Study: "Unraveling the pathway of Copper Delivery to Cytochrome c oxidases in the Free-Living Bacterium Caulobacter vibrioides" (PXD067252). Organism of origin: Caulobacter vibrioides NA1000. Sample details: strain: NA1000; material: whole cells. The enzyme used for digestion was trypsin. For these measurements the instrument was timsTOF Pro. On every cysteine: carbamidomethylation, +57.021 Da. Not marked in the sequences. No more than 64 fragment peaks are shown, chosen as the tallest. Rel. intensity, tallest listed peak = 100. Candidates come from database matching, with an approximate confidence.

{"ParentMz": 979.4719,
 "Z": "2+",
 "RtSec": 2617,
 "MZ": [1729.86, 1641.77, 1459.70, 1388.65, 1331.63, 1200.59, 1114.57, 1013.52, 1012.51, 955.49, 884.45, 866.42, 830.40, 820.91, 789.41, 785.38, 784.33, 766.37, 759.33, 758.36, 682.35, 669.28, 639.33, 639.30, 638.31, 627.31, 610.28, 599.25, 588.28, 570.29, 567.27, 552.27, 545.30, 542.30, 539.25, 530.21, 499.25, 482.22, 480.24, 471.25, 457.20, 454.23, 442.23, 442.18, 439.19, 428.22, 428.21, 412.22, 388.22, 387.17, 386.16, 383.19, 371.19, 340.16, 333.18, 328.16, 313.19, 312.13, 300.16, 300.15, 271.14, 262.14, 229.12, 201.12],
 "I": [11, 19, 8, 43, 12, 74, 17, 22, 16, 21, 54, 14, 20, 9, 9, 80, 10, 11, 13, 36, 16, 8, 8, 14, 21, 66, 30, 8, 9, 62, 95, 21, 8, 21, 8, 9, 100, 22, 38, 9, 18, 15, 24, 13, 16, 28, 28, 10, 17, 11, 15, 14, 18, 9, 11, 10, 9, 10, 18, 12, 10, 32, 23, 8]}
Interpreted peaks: {"262.14": "y2 +DK", "333.18": "y3 +A", "480.24": "y4 +F", "567.27": "y5 +S", "638.31": "y6 +A", "785.38": "y7 +F", "884.45": "y8 +V", "955.49": "y9 +A", "1012.51": "y10 +G", "1200.59": "y12 +ST", "1331.63": "y13 +M", "1388.65": "y14 +G", "1459.70": "y15 +A", "229.12": "b2 +DI", "300.16": "b3 +A", "428.22": "b4 +Q", "499.25": "b5 +A", "570.29": "b6 +A", "627.31": "b7 +G", "758.36": "b8 +M", "1641.77": "y17-NH3", "482.22": "b5-NH3", "552.27": "b6-H2O", "610.28": "b7-NH3", "201.12": "a2", "271.14": "AQA internal", "328.16": "QAAG internal"}
Ranked matches:
1) DIAQAAGMSTGAVFASFADK (prob. 99%)
Intensity explained: 66% | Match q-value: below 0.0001 | Protein: TetR family transcriptional regulator (CCNA_00769, A0A0H3C4K4) | Protein positions: 52-71 | Organism: Caulobacter vibrioides | Neutral mass: 1956.929 Da